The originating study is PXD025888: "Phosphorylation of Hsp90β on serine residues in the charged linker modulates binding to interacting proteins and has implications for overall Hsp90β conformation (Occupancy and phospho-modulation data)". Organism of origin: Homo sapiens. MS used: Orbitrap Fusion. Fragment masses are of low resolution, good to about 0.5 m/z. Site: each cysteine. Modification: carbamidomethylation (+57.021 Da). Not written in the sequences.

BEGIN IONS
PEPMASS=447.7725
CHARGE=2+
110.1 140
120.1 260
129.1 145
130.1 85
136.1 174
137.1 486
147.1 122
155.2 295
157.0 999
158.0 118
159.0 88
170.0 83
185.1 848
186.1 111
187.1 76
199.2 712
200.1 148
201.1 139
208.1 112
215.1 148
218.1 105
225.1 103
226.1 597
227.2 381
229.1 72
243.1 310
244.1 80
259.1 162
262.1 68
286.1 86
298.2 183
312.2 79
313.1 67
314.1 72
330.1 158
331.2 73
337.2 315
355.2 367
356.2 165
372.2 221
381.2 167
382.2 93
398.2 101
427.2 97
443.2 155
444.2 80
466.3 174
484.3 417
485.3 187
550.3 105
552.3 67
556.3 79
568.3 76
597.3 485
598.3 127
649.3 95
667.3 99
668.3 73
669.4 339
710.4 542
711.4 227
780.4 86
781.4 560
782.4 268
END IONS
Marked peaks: 155.2 is y(1) +K[Label:13C(6)15N(2)], 226.1 is y(2) +A, 355.2 is y(3) +E, 484.3 is y(4) +E, 243.1 is y(4)²⁺, 597.3 is y(5) +L, 710.4 is y(6) +L, 781.4 is y(7) +A, 185.1 is b(2) +IA, 298.2 is b(3) +L, 669.4 is b(6) +LEE, 137.1 is y(1)-H2O, 208.1 is y(2)-H2O, 157.0 is a(2), 598.3 is y(5) 13C, 711.4 is y(6) 13C, 782.4 is y(7) 13C
Top candidate: IALLEEAK[Label:13C(6)15N(2)]
Chance of being right: 99%
Also possible: -
Share of listed intensity explained: 52% | Backbone bonds with an ion: 7 of 7 | Measured neutral mass: 893.530 Da | Order not fixed by the main ion series: none